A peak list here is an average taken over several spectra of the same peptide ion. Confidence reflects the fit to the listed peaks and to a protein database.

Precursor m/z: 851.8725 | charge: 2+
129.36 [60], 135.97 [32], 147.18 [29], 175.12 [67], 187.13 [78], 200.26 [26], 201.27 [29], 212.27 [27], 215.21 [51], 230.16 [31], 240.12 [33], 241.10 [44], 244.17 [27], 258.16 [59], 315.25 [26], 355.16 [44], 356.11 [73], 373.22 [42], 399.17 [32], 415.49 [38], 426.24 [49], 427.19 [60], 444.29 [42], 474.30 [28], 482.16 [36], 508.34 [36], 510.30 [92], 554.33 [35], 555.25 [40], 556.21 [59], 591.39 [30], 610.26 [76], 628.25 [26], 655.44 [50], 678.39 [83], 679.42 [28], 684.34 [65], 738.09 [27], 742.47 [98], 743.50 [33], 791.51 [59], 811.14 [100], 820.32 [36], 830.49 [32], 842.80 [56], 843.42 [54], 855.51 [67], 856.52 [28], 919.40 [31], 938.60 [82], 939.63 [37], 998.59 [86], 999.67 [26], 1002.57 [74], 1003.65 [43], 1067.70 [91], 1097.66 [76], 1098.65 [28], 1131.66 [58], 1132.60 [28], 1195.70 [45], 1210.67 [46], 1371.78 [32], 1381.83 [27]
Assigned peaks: {"175.12": "y1", "508.34": "y4", "655.44": "y5", "742.47": "y6", "855.51": "y7", "1002.57": "y8", "1131.66": "y9", "258.16": "b2", "373.22": "b3", "444.29": "b4", "1195.70": "b10", "240.12": "b2-H2O", "241.10": "b2-NH3", "355.16": "b3-H2O", "356.11": "b3-NH3", "426.24": "b4-H2O", "427.19": "b4-NH3", "554.33": "b5-H2O", "555.25": "b5-NH3", "684.34": "b6-NH3", "230.16": "a2", "842.80": "prec-H2O++", "743.50": "y6 isotope", "856.52": "y7 isotope", "1003.65": "y8 isotope", "1132.60": "y9 isotope"}
Best match: QEDAQEFLSFAM(ox)DR
Assignment confidence: 0.99
PTMs: oxidation on M12
Molecular formula: C72H107N19O27S
Theoretical neutral mass: 1701.7305 Da
Explained intensity: 42%
Order taken from the database: Q1-E2, A11-D13

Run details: Species: Zea mays. Peptide fragmentation: HCD. Fragment m/z values are accurate only to about 0.5.